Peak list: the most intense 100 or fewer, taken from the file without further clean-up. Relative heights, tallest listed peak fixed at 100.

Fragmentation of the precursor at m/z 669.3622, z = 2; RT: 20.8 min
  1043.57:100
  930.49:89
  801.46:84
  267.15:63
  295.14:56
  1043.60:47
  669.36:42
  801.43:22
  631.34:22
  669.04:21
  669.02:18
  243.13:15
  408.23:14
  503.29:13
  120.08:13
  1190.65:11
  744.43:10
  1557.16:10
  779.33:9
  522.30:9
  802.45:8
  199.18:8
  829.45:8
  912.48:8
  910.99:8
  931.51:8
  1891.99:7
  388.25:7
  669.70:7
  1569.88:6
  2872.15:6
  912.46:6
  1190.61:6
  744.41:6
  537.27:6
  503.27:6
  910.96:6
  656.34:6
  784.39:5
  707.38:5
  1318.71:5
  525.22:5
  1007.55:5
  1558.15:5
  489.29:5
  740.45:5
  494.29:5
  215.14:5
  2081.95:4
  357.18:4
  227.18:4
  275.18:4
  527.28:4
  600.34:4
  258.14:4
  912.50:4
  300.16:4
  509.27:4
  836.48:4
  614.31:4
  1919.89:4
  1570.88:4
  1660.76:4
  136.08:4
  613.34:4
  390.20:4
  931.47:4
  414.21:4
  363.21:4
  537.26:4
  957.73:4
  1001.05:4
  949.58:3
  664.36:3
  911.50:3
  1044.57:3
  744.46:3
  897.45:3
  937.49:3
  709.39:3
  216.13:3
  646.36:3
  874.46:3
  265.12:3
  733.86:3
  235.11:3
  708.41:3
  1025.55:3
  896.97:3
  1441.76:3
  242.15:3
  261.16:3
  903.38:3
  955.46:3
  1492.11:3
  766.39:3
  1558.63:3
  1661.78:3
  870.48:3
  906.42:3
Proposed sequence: FFLEGLQDLQK
Match probability: 0.99
Mods: none
Formula: C63H96N14O18
Bond coverage: 8 of 10
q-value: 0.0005
Neutral mass: 1336.710 Da
Stretches of unproven order: L9-K11
Peak assignments: imm F 120.08 | int(LE-CO) 215.14 | int(LQ) 242.15 | int(LE) 243.13 | y(2)-NH3 258.14 | int(FL) 261.16 | a(2) 267.15 | b(2) 295.14 | int(LEG) 300.16 | int(LQD) 357.18 | y(3) 388.25 | int(FLE) 390.20 | b(3) 408.23 | y(4) 503.29 | y(9)^2+ 522.30 | b(4) 537.27 | y(5)-H2O 613.34 | y(5)-NH3 614.31 | y(5) 631.34 | prec^2+ 669.36 | b(6) 707.38 | y(6) 744.43 | y(7) 801.46 | y(7) isotope 802.45 | y(8)-H2O 912.48 | y(8) 930.49 | y(9)-H2O 1025.55 | y(9) 1043.57 | y(9) isotope 1044.57 | y(10) 1190.65

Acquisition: Peptides were produced with trypsin as the protease. Spectra from Q Exactive HF.